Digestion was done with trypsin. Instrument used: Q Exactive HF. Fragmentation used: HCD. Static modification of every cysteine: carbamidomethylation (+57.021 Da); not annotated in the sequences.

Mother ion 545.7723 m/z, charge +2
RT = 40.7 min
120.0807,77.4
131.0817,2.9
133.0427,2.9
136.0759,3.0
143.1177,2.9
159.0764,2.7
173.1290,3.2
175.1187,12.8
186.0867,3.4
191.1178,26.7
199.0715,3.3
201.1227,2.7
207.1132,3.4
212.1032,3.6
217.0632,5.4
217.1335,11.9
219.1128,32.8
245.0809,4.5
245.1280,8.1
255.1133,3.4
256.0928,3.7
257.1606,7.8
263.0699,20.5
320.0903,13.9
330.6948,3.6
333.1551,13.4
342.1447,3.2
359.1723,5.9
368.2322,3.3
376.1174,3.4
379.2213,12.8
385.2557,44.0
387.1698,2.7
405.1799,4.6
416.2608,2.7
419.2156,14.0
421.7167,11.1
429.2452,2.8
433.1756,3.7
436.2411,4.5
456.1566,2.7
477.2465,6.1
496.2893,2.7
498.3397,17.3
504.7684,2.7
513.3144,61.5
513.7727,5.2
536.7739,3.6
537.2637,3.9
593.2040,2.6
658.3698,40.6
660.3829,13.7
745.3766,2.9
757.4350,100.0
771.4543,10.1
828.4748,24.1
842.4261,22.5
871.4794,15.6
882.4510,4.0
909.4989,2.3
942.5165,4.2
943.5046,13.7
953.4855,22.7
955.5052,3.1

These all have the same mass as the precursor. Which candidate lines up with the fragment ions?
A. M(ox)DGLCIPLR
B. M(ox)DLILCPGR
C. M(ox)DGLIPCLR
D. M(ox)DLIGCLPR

Answer: A

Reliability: 99%
Assigned peaks: 133.0427 (immonium C(cam)), 175.1187 (y1), 199.0715 (b2-CH4SO), 256.0928 (b3-CH4SO), 263.0699 (b2), 320.0903 (b3), 368.2322 (y3-NH3), 385.2557 (y3), 405.1799 (a4), 433.1756 (b4), 498.3397 (y4), 513.7727 (parent-CH4SO++), 537.2637 (parent-NH3++), 593.2040 (b5), 658.3698 (y5), 771.4543 (y6), 828.4748 (y7), 943.5046 (y8)
Likely co-fragmented peptide: FANPFPAAVR [z=2] - 219.1128 (b2), 333.1551 (b3), 416.2608 (y4), 513.3144 (y5), 660.3829 (y6), 757.4350 (y7), 871.4794 (y8), 942.5165 (y9)